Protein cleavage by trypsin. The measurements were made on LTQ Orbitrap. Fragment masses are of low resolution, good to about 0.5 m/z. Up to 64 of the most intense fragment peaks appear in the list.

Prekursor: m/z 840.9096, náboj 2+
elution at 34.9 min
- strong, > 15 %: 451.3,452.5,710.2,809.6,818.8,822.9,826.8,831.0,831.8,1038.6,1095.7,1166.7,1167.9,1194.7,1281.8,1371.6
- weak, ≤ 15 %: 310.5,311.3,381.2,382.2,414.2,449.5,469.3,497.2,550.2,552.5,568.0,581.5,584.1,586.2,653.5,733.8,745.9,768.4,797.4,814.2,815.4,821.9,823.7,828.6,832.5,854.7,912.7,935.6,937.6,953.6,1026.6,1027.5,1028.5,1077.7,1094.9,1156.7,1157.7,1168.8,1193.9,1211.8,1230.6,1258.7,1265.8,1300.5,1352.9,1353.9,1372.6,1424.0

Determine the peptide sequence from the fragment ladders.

With a charge of 2+, the precursor at m/z 840.9096 amounts to 1679.805 Da as a neutral molecule.

y ladder as read from the C-terminus, with water plus a proton (19.018) as the base:
y2 310.5: +291.5 = possibly C(+57.02) + M, or K/Q + Y (order not shown)
y3 381.2: +70.7 = A
y4 452.5: +71.3 = A
y5 581.5: +129.0 = E
y7 809.6: +228.1 = possibly D + L/I, or E + V, or M + P, or N + N (order not shown)
y8 937.6: +128.0 = K/Q
y9 1038.6: +101.0 = T
y10 1095.7: +57.1 = G
y11 1194.7: +99.0 = V
y12 1281.8: +87.1 = S
y13 1352.9: +71.1 = A
y14 1424.0: +71.1 = A
From the last y ion to the intact peptide (MH+): 256.8 = possibly A + W, or C(+57.02) + P, or E + K/Q, or R + T (order not shown)

Reading, N- to C-terminus: (256.8 Da)AASVGT(K/Q)(228.1 Da)EAA(291.5 Da) (unresolved stretches are given as masses).

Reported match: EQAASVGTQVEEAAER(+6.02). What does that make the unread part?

- EQ: calculated 257.101, observed 256.8
- VE: calculated 228.111, observed 228.1
- ER(+6.02): calculated 291.164, observed 291.5
Total: 1679.806 Da calculated, 1679.805 Da from the precursor.

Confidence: firm, 99%
Interpreted peaks:
* 1095.7 = y(10)
* 831.8 = p-H2O++
* 1194.7 = y(11)
* 1281.8 = y(12)
* 809.6 = y(7)
* 452.5 = y(4)
* 1038.6 = y(9)
* 581.5 = y(5)
* 937.6 = y(8)
* 1352.9 = y(13)
* 1077.7 = y(10)-H2O
* 382.2 = b(4)-H2O
* 953.6 = b(10)-H2O
* 311.3 = b(3)-H2O
* 1424.0 = y(14)
* 381.2 = y(3)
* 1211.8 = b(12)-H2O
* 310.5 = y(2)
* 469.3 = b(5)-H2O
* 854.7 = b(9)-H2O